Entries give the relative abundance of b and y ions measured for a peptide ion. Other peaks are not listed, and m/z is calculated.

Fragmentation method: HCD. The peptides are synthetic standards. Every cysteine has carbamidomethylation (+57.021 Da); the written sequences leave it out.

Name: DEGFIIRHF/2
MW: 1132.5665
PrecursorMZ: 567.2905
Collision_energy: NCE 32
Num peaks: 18
166.09 8 y1+
245.08 64 b2+
302.10 71 b3+
303.15 19 y2+
343.21 11 y5++
416.75 10 y6++
445.26 37 y7++
449.17 23 b4+
459.25 36 y3+
484.75 7 b8++
509.78 13 y8++
562.25 4 b5+
572.33 84 y4+
685.41 100 y5+
831.44 18 b7+
832.48 27 y6+
889.50 93 y7+
968.49 7 b8+

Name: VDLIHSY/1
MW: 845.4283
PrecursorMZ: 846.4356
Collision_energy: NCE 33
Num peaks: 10
215.10 8 b2+
269.11 5 y2+
328.19 45 b3+
406.17 100 y3+
441.27 8 b4+
519.26 8 y4+
578.33 33 b5+
632.34 7 y5+
665.36 24 b6+
747.37 2 y6+

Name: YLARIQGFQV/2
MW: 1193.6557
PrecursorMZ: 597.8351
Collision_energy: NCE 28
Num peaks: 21
118.09 7 y1+
246.14 23 y2+
277.15 23 b2+
348.19 2 b3+
373.22 2 b6++
393.21 3 y3+
401.73 6 b7++
450.23 2 y4+
475.27 13 b8++
504.29 14 b4+
516.30 2 y9++
539.30 12 b9++
578.29 3 y5+
617.38 12 b5+
745.44 59 b6+
802.46 47 b7+
847.48 5 y7+
918.52 40 y8+
949.53 100 b8+
1031.60 5 y9+
1077.58 20 b9+

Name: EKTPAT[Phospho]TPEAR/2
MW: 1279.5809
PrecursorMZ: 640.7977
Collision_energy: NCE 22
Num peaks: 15
175.12 5 y1+
246.16 22 y2+
258.14 34 b2+
359.19 68 b3+
461.71 10 y8++
472.25 26 y4+
512.23 19 y9++
527.28 5 b5+
573.30 28 y5+
576.28 19 y10++
754.31 5 y6+
809.34 9 b7+
922.40 100 y8+
1023.45 45 y9+
1035.44 14 b9+

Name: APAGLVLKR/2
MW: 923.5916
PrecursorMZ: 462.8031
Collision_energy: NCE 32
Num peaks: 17
169.10 34 b2+
175.12 14 y1+
240.13 7 b3+
297.16 5 b4+
303.21 4 y2+
314.73 1 y5++
343.24 8 y6++
378.76 10 y7++
410.24 3 b5+
416.30 15 y3+
427.28 100 y8++
509.31 2 b6+
515.37 27 y4+
628.45 10 y5+
685.47 51 y6+
756.51 70 y7+
853.56 7 y8+